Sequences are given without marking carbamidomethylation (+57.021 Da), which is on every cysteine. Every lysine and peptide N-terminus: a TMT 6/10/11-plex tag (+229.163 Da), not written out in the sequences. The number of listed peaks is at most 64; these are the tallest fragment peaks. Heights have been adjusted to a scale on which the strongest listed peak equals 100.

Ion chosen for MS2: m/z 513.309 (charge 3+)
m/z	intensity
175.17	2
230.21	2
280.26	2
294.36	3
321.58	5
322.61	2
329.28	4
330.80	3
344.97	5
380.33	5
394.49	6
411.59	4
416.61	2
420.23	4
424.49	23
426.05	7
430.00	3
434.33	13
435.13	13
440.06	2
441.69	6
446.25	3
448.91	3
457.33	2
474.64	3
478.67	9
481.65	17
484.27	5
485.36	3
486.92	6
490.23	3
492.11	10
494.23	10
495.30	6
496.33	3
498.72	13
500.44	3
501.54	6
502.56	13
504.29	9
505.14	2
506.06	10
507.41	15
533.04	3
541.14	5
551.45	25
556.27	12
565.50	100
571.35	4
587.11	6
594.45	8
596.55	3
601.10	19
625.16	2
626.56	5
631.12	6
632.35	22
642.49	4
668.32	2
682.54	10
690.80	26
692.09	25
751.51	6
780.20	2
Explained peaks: y1 (175.17), b5²⁺ (494.23), precursor-H2O³⁺ (507.41), b6²⁺ or y4 (551.45), b7²⁺ (601.10), b8²⁺ (682.54), y6 (751.51)
Ranking:
1. KTVAENVYR	99%
PTMs: only the fixed ones
Molecular formula: C63[13C]8H118N16[15N]2O19
Matched intensity: 15%
Cleavages seen: 4 of 8
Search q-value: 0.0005
Source protein: Sacsin (SACS, Q9NZJ4)
Position in protein: 3049-3057
Neutral mass: 1536.905 Da

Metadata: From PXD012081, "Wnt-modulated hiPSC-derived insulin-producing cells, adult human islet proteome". The sample material stems from Homo sapiens. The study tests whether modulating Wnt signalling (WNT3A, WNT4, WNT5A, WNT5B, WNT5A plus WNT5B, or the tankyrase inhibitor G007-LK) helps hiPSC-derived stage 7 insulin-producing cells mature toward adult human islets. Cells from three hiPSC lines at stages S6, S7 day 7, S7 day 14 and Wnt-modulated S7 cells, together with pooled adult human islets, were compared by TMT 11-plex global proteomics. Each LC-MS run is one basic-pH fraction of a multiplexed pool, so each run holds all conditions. Peptides were generated by digestion with trypsin. Spectra were recorded on Orbitrap Fusion using CID fragmentation. Low-resolution MS/MS; allow 0.5 m/z on fragment masses.